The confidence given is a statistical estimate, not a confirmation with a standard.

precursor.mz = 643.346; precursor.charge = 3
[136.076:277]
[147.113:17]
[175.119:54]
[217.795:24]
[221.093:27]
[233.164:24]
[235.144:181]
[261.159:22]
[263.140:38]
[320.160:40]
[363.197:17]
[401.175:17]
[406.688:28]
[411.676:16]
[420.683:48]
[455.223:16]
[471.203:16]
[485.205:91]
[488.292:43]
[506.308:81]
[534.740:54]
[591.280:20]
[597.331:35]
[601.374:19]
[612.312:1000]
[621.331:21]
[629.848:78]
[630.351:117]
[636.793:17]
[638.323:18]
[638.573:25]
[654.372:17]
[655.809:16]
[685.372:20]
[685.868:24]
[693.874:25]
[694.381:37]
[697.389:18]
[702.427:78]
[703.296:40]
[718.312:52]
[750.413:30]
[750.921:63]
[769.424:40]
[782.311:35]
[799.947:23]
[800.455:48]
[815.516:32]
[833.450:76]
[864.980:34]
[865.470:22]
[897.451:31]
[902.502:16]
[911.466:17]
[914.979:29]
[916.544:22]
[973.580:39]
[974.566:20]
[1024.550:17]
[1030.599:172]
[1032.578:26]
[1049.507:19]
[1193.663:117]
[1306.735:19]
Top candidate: VYGAGSSLYGGTITINARK
Certainty: high
Also possible: none in contention
Mods: none
Elemental formula: C85H138N24O27
Theoretical neutral mass: 1927.0163 Da
Bonds covered: 15 of 18
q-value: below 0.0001
Protein: E3 ubiquitin-protein ligase BRE1A (Rnf20, Q5DTM8)
Protein positions: 306-324
Organism: Mus musculus
Fragment matches: Imm-Y at 136.076, y1+ at 147.113, a2+ at 235.144, b2+ at 263.140, b3+ at 320.160, y4+ at 488.292, y11++ at 597.331, y5+ at 601.374, y13++ at 697.389, y6+ at 702.427, y15++ at 769.424, y7+ at 815.516, y17++ at 833.450, y18++ at 914.979, y8+ at 916.544, y9+ at 973.580, y10+ at 1030.599, y11+ at 1193.663, y12+ at 1306.735
Likely interfering peptide: SM[+15.9949]RFEDFLAR, charge 2, m/z 644.31; its peaks: y1+ at 175.119, y4+ at 506.308, y5+ at 621.331, b6+ at 782.311, y7+ at 897.451

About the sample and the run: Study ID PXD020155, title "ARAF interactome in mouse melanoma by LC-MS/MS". The sample originates from Mus musculus. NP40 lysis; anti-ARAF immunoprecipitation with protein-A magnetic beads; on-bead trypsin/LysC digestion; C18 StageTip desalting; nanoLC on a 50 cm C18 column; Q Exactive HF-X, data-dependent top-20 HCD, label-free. The sample: strain: NRAS-mutated mouse melanoma cells; material: cultured melanoma cells; medium: HAM F-12 with 10% fetal bovine serum; extract: anti-ARAF immunoprecipitation, on-bead tryptic digest. Enzymatic digestion was performed using trypsin. MS instrument: Q Exactive HF-X | fragmentation: HCD.